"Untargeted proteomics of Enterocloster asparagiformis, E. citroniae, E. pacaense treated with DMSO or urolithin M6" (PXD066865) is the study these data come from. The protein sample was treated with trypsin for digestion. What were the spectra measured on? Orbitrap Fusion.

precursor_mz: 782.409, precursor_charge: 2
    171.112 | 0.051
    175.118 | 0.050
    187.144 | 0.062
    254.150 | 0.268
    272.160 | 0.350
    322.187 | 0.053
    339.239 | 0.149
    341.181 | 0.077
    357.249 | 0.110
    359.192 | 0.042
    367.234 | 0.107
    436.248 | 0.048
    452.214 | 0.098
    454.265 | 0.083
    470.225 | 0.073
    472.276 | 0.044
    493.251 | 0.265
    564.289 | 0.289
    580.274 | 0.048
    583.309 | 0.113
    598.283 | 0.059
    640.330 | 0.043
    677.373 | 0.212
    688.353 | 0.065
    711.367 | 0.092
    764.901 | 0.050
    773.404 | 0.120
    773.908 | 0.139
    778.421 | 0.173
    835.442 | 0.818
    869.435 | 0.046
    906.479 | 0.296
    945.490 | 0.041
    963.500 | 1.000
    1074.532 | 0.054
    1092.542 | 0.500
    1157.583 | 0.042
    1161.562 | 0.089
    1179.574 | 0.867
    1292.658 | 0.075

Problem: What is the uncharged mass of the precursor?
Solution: Result 1562.803 Da; calc: (m/z − 1.00728) × 2.

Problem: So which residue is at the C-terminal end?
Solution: Arginine (R)

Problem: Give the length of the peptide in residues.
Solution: It has 16 residues.

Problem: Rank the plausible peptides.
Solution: LGTLSEGAGTLAGNFR
Posterior probability: 99%

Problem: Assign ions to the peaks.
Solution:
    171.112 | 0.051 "b2"
    175.118 | 0.050 "y1"
    187.144 | 0.062 "?"
    254.150 | 0.268 "b3-18"
    272.160 | 0.350 "b3"
    322.187 | 0.053 "y2"
    339.239 | 0.149 "?"
    341.181 | 0.077 "?"
    357.249 | 0.110 "?"
    359.192 | 0.042 "GTLS internal"
    367.234 | 0.107 "b4-18"
    436.248 | 0.048 "?"
    452.214 | 0.098 "?"
    454.265 | 0.083 "b5-18"
    470.225 | 0.073 "?"
    472.276 | 0.044 "b5"
    493.251 | 0.265 "y4"
    564.289 | 0.289 "y5"
    580.274 | 0.048 "?"
    583.309 | 0.113 "b6-18"
    598.283 | 0.059 "?"
    640.330 | 0.043 "b7-18"
    677.373 | 0.212 "y6"
    688.353 | 0.065 "y14-18^2"
    711.367 | 0.092 "b8-18"
    764.901 | 0.050 "?"
    773.404 | 0.120 "precursor-18^2"
    773.908 | 0.139 "precursor-18^2 13C"
    778.421 | 0.173 "y7"
    835.442 | 0.818 "y8"
    869.435 | 0.046 "b10-18"
    906.479 | 0.296 "y9"
    945.490 | 0.041 "y10-18"
    963.500 | 1.000 "y10"
    1074.532 | 0.054 "y11-18"
    1092.542 | 0.500 "y11"
    1157.583 | 0.042 "?"
    1161.562 | 0.089 "y12-18"
    1179.574 | 0.867 "y12"
    1292.658 | 0.075 "y13"

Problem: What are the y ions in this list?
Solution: y1, y2, y4, y5, y6, y7, y8, y9, y10, y11, y12 and y13.

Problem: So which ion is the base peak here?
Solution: The ion y10 gives the peak at m/z 963.500; it corresponds to the last 10 residues (GAGTLAGNFR), charge 1+.

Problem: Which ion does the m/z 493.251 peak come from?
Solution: The peak at m/z 493.251 is y4: the last 4 residues (GNFR), charge 1+.